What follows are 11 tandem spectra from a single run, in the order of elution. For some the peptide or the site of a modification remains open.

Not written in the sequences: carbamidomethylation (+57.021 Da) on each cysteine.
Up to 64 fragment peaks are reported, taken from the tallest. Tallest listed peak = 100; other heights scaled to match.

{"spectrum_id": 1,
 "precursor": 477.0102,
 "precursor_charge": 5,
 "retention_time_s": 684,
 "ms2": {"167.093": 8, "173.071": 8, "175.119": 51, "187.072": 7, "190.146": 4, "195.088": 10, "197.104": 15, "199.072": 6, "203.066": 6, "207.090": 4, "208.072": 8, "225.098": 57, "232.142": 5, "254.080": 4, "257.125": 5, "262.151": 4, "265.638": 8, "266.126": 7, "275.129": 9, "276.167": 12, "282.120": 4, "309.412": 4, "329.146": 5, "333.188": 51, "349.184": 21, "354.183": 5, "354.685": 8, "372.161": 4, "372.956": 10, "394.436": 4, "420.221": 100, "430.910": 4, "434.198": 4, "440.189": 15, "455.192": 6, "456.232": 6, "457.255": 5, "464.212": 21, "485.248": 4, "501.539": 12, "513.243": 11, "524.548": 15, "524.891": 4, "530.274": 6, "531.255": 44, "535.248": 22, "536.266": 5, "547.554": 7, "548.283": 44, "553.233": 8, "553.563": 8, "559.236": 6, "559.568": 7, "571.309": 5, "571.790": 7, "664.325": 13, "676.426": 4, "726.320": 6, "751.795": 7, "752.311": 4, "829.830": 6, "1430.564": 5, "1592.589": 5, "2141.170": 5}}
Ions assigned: y1+ +R at 175.119, y2+ +T at 276.167, y3+ +G at 333.188, y4+ +S at 420.221, y5+ +Q at 548.283, b2+ +SH at 225.098, b14+++ at 501.539, y5-H2O+ at 530.274, y5-NH3+ at 531.255, y5-H2O++ at 265.638, b2-H2O+ at 207.090, b16-H2O++ at 829.830, a2+ at 197.104, int HG-CO at 167.093, int AD at 187.072, int HG at 195.088, int DS at 203.066, int SHG at 282.120
Possible sequences:
1. SHDEDRASHGHSADSSRQSGTR as its M+1 isotope | 0.55
2. SHDEDRASHGHSADSSRQ[+0.9840]SGTR | 0.35
Observed mass: 2380.015 Da (M+1 peak)

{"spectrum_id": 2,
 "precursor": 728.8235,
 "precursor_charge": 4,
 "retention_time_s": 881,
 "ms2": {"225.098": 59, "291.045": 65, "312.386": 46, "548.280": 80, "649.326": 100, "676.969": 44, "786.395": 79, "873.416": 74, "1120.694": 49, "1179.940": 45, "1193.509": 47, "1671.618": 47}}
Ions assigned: y5+ at 548.280, y6+ +T at 649.326, y7+ +H at 786.395, y8+ +S at 873.416, int SH at 225.098
Possible sequences:
1. QGSHQEQ[+0.9840]SVDRSGHSGSHHSHTTSQGR | 0.20
2. QGSHQ[+0.9840]EQSVDRSGHSGSHHSHTTSQGR | 0.20
3. Q[+0.9840]GSHQEQSVDRSGHSGSHHSHTTSQGR | 0.15
4. QGSHQEQSVDRSGHSGSHHSHTTSQGR as its M+1 isotope | 0.10
Observed mass: 2911.265 Da

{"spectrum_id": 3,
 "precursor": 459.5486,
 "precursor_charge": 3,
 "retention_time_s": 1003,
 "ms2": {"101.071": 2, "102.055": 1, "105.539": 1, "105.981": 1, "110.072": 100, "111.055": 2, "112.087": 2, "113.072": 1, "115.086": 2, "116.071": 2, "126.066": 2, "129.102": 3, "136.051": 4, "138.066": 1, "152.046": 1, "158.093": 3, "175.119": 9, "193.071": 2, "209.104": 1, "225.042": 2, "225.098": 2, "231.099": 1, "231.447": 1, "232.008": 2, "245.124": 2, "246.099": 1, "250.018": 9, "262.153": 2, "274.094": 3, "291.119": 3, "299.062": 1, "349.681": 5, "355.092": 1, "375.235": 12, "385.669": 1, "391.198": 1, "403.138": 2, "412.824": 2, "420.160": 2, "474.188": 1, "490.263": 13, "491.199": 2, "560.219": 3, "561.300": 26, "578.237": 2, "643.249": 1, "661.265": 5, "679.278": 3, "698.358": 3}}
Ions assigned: y1+ +R at 175.119, y2+ +S at 262.153, y3+ +I at 375.235, y4+ +D at 490.263, y5+ +A at 561.300, y6+ +H at 698.358, y6++ at 349.681, b2+ +HH[+15.9949] at 291.119, b3+ +E at 420.160, b4+ +A at 491.199, b4++ at 246.099, b5+ +S at 578.237, b6+ +T at 679.278, y1-NH3+ at 158.093, y2-NH3+ at 245.124, y7-H2O++ at 391.198, b5-H2O+ at 560.219, b6-H2O+ at 661.265, int HA at 209.104, immonium E at 102.055, immonium H at 110.072, immonium R-NH3 at 112.087
Possible sequences:
1. HH[+15.9949]EASTHADISR | 0.45
2. H[+15.9949]HEASTHADISR | 0.25
Observed mass: 1375.624 Da

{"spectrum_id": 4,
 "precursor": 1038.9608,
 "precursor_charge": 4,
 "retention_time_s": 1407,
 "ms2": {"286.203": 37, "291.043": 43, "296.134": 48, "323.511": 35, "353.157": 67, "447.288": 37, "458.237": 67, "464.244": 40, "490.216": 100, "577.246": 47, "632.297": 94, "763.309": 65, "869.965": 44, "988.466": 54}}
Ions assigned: y4+ at 458.237, y6+ +SS at 632.297, b3+ +ASH at 296.134, b4+ +G at 353.157, b5+ +H at 490.216, b6+ +S at 577.246, b8+ +AD at 763.309
Possible sequences:
1. ASHGHSADSSRQSGTHHTESSSHGQAVSSHEQARSSPGER as its M+2 isotope | 0.15
2. ASHGHSADSSRQSGTHHTESSSHGQAVSSHEQ[+0.9840]ARSSPGER as its M+1 isotope | 0.15
3. ASHGHSADSSRQSGTHHTESSSHGQ[+0.9840]AVSSHEQARSSPGER as its M+1 isotope | 0.15
4. ASHGHSADSSRQ[+0.9840]SGTHHTESSSHGQAVSSHEQARSSPGER as its M+1 isotope | 0.15
Observed mass: 4151.814 Da (M+2 peak)

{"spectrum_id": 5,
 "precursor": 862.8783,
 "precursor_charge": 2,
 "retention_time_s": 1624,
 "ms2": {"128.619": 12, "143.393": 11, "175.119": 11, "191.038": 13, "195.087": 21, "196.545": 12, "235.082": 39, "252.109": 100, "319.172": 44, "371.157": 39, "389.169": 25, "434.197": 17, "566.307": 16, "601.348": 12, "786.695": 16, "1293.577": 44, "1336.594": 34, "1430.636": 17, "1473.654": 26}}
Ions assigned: y1+ +R at 175.119, y3+ +GS at 319.172, y4+ +D at 434.197, y12+ at 1336.594, y13+ +H at 1473.654, b2+ +NH at 252.109, b3+ +H at 389.169, b2-NH3+ at 235.082, b3-H2O+ at 371.157, int HG at 195.087
Possible sequences:
1. NHHGSAWEQ[+0.9840]SRDGSR | 0.80
Observed mass: 1723.742 Da

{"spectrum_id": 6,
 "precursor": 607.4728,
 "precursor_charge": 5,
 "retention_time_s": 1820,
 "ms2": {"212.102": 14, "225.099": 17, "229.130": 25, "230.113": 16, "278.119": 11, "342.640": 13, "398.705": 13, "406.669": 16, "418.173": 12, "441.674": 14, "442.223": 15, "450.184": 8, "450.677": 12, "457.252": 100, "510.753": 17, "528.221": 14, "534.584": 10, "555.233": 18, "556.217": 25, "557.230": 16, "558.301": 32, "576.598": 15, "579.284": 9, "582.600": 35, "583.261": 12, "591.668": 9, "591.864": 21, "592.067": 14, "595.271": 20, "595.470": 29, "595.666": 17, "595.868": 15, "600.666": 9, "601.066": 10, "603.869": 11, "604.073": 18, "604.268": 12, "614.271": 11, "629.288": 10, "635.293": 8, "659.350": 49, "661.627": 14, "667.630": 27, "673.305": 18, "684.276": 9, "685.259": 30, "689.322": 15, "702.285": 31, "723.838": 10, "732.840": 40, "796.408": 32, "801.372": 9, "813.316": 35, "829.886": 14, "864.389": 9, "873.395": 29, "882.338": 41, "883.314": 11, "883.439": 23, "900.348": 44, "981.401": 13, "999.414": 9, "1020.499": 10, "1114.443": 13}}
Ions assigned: y4+ at 457.252, y4++ at 229.130, y5+ +T at 558.301, y6+ +T at 659.350, y7+ +H at 796.408, y7++ at 398.705, y8+ +S at 883.439, y8++ at 442.223, y9+ +H at 1020.499, y9++ at 510.753, y10++ +H at 579.284, y12++ +GY at 689.322, y13++ +S at 732.840, y14++ +H at 801.372, y14+++ at 534.584, y15++ +G at 829.886, y16++ +S at 873.395, y16+++ at 582.600, y18+++ +DR[+0.9840] at 673.305, b6+ at 702.285, y13-H2O++ at 723.838, y16-H2O++ at 864.389, b4-H2O+ at 418.173, b5-H2O+ at 555.233, b5-NH3+ at 556.217, b5-H2O++ at 278.119, b6-H2O+ at 684.276, b6-NH3+ at 685.259, b6-H2O++ at 342.640, b7-NH3+ at 813.316, b7-H2O++ at 406.669, b8-NH3+ at 900.348, b8-H2O++ at 450.184, b8-NH3++ at 450.677, b9-NH3+ at 999.414, b10-NH3+ at 1114.443, b10-H2O++ at 557.230, precursor-H2O^5 at 603.869, precursor-NH3^5 at 604.073, int HS at 225.099, precursor-NH3^5 M+1 at 604.268
Possible sequences:
1. QGSYHEQSVDR[+0.9840]SGHSGYHHSHTTPQGR | 0.85
Chemical formula: C125H181N45O45
Explained intensity: 71%
Observed mass: 3032.328 Da
Residues the ladder does not order: Q1-E6, Q7-V9, D10-R11, G16-Y17, P24-R27

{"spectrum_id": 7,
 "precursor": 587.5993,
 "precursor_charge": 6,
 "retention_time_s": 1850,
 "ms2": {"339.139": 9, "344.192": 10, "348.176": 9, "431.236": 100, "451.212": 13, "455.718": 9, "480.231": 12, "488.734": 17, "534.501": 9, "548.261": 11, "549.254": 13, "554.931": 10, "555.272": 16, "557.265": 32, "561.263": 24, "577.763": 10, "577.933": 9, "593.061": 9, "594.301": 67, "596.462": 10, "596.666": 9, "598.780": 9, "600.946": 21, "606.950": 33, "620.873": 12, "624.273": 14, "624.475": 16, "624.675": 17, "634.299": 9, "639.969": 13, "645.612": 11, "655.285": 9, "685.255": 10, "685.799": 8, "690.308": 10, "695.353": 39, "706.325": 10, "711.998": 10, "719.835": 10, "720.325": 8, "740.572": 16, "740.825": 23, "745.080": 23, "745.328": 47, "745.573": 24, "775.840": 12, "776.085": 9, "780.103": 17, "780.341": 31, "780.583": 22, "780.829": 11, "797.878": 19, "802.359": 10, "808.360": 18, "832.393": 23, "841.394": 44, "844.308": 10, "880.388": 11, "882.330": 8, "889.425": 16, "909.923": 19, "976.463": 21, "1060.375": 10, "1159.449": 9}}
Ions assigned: y4+ at 431.236, y5+ +Y at 594.301, y6+ +T at 695.353, y6++ at 348.176, y7+ +H at 832.393, y8+ +G at 889.425, y9+ +S at 976.463, y9++ at 488.734, y10++ +H at 557.265, y12+++ +HT at 451.212, y13++ +S at 719.835, y13+++ at 480.231, y15++ +GV at 797.878, y16++ +S at 841.394, y16+++ at 561.263, y17++ +H at 909.923, y17+++ at 606.950, y18+++ +V at 639.969, y20+++ +SE at 711.998, y23+++ +SSD at 808.360, y25+++ +SE at 880.388, y10-H2O++ at 548.261, y11-H2O++ at 598.780, int GSGH at 339.139
Possible sequences:
1. TAGRRGSGHSESSDSEVHSGVSHTHSGHTYGQAR as its M+2 isotope | 0.90
Chemical formula: C140H216N54O54
Explained intensity: 51%
Observed mass: 3519.552 Da (M+2 peak)
Residues the ladder does not order: T1-H9, S10-E11, S12-D14, S15-E16, G20-V21, H23-T24, G31-R34

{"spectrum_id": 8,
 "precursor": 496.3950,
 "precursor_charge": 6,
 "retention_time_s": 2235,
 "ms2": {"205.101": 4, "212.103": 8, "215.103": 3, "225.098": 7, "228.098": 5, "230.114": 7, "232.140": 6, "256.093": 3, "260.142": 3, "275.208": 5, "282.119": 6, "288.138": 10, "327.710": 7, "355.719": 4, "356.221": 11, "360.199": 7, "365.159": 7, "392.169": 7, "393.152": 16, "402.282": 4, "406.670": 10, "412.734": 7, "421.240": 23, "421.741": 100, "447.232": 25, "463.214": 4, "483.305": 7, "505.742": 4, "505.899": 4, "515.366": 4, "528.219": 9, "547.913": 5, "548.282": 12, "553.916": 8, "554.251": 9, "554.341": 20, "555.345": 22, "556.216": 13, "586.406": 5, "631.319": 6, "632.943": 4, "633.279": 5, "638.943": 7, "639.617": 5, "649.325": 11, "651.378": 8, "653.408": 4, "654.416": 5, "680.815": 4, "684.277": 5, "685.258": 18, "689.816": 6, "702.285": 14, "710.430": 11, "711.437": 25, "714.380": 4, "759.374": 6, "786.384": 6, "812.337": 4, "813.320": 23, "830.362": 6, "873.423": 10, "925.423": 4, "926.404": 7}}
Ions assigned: y2+ +GR at 232.140, y3+ +Q at 360.199, y4+ +S at 447.232, y5+ +T at 548.282, y6+ +T at 649.325, y7+ +H at 786.384, y8+ +S at 873.423, y9++ +H at 505.742, y13++ at 689.816, y14+++ +H at 505.899, y16++ +SG at 830.362, y16+++ at 553.916, b6+ at 702.285, y6-H2O+ at 631.319, y13-H2O++ at 680.815, b3-NH3+ at 256.093, b4-H2O+ at 392.169, b4-NH3+ at 393.152, b5-NH3+ at 556.216, b6-H2O+ at 684.277, b6-NH3+ at 685.258, b7-H2O+ at 812.337, b7-NH3+ at 813.320, b7-H2O++ at 406.670, b8-H2O+ at 925.423, b8-NH3+ at 926.404, b8-H2O++ at 463.214, int GSH at 282.119, y16+++ M+1 at 554.251
Possible sequences:
1. QGSHYEQLVDRSGHSGSHHSHTTSQGR as its M+1 isotope | 0.85
Chemical formula: C120H182N46O44
Explained intensity: 41%
Observed mass: 2972.326 Da (M+1 peak)
Residues the ladder does not order: Q1-E6, Q7-R11, S12-G13, S15-H18, G26-R27

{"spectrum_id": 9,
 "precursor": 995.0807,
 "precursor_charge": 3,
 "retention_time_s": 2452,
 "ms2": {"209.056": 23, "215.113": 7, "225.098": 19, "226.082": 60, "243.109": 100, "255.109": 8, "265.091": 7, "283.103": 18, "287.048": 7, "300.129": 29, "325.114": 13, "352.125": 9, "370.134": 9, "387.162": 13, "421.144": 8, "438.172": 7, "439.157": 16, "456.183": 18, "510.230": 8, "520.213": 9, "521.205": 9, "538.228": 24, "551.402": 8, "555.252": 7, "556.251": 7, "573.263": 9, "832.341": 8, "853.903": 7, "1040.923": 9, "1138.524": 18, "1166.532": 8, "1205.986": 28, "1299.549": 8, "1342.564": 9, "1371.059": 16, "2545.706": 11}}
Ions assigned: y10+ at 1138.524, y15++ at 832.341, y19++ at 1040.923, y22++ +SQD at 1205.986, y25++ +SSV at 1342.564, y26++ +G at 1371.059, b2+ +NQ at 243.109, b3+ +G at 300.129, b4+ +S at 387.162, b6+ +SV at 573.263, b2-H2O+ at 225.098, b2-NH3+ at 226.082, b3-NH3+ at 283.103, b4-NH3+ at 370.134, b5-H2O+ at 456.183, b6-H2O+ at 555.252, a2+ at 215.113
Possible sequences:
1. NQGSSVSQDSDSQGHSEDSERW[+15.9949]SGSASR | 0.30
Observed mass: 2982.220 Da

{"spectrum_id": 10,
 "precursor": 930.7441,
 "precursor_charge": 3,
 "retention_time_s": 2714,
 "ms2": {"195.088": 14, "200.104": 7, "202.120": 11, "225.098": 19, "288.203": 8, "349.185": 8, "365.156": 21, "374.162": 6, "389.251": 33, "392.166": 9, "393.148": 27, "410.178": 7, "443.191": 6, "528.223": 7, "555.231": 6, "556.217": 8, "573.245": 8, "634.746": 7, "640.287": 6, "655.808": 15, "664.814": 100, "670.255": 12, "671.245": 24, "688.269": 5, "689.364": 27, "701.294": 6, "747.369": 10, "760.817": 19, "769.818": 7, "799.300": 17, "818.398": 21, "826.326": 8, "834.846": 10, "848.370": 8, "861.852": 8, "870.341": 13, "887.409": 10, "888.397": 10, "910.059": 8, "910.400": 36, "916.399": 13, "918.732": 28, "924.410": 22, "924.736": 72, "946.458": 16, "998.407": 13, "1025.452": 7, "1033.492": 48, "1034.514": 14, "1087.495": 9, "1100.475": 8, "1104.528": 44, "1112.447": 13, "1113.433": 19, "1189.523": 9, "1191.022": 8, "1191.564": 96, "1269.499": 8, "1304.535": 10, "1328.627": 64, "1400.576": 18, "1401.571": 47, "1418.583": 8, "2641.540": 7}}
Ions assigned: y2+ +IR at 288.203, y3+ +T at 389.251, y6+ +GQD at 689.364, y7+ +E at 818.398, y8+ +Q at 946.458, y9+ +S at 1033.492, y10+ +A at 1104.528, y11+ +S at 1191.564, y12+ +H at 1328.627, y12++ at 664.814, y16++ at 887.409, b4+ at 410.178, b5+ +Y at 573.245, b6+ +D at 688.269, y10-NH3+ at 1087.495, y12-H2O++ at 655.808, b4-H2O+ at 392.166, b4-NH3+ at 393.148, b5-H2O+ at 555.231, b5-NH3+ at 556.217, b6-H2O+ at 670.255, b6-NH3+ at 671.245, b7-NH3+ at 799.300, b8-NH3+ at 870.341, b9-NH3+ at 998.407, b10-H2O+ at 1112.447, b10-NH3+ at 1113.433, precursor-NH3+++ at 924.410, int QA at 200.104, int SH at 225.098, int DQAQ at 443.191
Possible sequences:
1. QGSHYDQAQDSSRHSASQEGQDTIR as its M+2 isotope | 0.75
2. QGSHYDQAQ[+0.9840]DSSRHSASQEGQDTIR as its M+1 isotope | 0.10
3. QGSHYDQ[+0.9840]AQDSSRHSASQEGQDTIR as its M+1 isotope | 0.10
Observed mass: 2789.210 Da (M+2 peak)

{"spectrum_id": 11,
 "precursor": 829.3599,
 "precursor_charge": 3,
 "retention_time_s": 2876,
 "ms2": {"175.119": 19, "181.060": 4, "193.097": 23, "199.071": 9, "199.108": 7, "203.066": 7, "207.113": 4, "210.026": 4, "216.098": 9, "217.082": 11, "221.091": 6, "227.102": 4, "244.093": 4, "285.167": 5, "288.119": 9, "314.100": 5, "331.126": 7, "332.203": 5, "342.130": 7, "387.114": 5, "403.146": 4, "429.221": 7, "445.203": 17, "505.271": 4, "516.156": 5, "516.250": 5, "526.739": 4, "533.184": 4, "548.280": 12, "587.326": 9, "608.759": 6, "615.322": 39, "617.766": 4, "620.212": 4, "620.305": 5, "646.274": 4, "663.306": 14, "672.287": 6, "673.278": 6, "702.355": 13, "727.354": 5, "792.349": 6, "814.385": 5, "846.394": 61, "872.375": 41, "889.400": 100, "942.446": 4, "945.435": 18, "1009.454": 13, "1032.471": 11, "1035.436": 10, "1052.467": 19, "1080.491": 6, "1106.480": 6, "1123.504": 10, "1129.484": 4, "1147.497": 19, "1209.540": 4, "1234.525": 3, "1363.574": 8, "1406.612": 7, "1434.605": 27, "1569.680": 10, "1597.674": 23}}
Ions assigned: y1+ +R at 175.119, y2+ +R[+0.9840] at 332.203, y4+ +SE at 548.280, y5+ +D at 663.306, y6+ +E at 792.349, y7+ +P at 889.400, y7++ at 445.203, y8+ +Y at 1052.467, y8++ at 526.739, y9+ +A at 1123.504, b2+ +RQ at 285.167, b4+ +GS at 429.221, b5+ +S at 516.250, b6+ +V at 615.322, b7+ +S at 702.355, b9+ +QD at 945.435, b10+ +S at 1032.471, b11+ +D at 1147.497, b12+ +S at 1234.525, b12++ at 617.766, b13+ +E at 1363.574, b14+ +A at 1434.605, b15+ +Y at 1597.674, y5-NH3+ at 646.274, y7-NH3+ at 872.375, y8-NH3+ at 1035.436, y9-NH3+ at 1106.480, b11-H2O+ at 1129.484, b12-H2O++ at 608.759, b13-H2O++ at 673.278, a6+ at 587.326, a14+ at 1406.612, a15+ at 1569.680, int SE-H2O at 199.071, int PE-CO at 199.108, int DS at 203.066, int SQ at 216.098, int SE at 217.082, int PE at 227.102, int QD at 244.093, int SEA at 288.119, int SQD at 331.126, int PED at 342.130, int DSEA at 403.146
Possible sequences:
1. RQGSSVSQDSDSEAYPEDSER[+0.9840]R | 0.75
2. RQGSSVSQDSDSEAYPEDSERR[+0.9840] | 0.15
Observed mass: 2485.058 Da

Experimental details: The sample is from Homo sapiens. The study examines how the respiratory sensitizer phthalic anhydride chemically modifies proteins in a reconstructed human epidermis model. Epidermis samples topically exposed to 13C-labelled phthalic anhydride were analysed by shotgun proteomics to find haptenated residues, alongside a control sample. Recorded for this sample: material: reconstructed human epidermis; treatment: phthalic anhydride (13C). The protease here was trypsin. What were the spectra measured on? Q Exactive HF.